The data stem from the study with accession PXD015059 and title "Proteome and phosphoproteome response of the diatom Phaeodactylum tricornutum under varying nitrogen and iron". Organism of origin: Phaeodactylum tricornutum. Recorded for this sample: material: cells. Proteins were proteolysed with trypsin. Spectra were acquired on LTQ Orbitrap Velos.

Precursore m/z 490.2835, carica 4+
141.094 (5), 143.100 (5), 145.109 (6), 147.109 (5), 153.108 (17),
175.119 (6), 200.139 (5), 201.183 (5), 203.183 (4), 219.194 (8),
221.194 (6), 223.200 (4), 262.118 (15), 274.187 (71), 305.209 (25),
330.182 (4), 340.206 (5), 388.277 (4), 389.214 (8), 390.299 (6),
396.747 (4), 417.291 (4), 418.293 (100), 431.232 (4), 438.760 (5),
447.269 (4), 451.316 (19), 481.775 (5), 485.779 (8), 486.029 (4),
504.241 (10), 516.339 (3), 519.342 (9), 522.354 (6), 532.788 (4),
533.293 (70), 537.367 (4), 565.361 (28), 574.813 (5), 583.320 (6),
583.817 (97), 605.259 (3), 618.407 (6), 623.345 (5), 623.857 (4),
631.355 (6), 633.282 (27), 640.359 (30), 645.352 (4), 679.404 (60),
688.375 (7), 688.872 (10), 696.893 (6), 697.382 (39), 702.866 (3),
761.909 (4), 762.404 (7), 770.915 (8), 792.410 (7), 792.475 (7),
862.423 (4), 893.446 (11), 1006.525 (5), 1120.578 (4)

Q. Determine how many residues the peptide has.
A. Length: 11 residues.

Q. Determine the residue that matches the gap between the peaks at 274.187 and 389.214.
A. The gap equals 115.027 and corresponds to aspartate (D), which has a residue mass of 115.027.

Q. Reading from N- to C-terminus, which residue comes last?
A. R (arginine).

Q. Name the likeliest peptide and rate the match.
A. (+304.21)-LFNLTK(+304.21)EDDVR
Confidence in the match: 99%

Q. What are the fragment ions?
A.
y1	175.119
int(FN)	262.118
y2	274.187
cleaved tag	305.209
y3	389.214
a1	390.299
b1	418.293
parent-H2O++++	485.779
parent-NH3++++	486.029
y4	504.241
y6++	533.293
a2	537.367
b2	565.361
y7-H2O++	574.813
y7++	583.817
y8-H2O++	631.355
y5	633.282
y8++	640.359
b3	679.404
y9-H2O++	688.375
y9-NH3++	688.872
y9++	697.382
y10-H2O++	761.909
y10-NH3++	762.404
y10++	770.915

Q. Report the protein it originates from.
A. 40S ribosomal protein S6 (PHATR_18559, B5Y4X4), residues 144 to 154.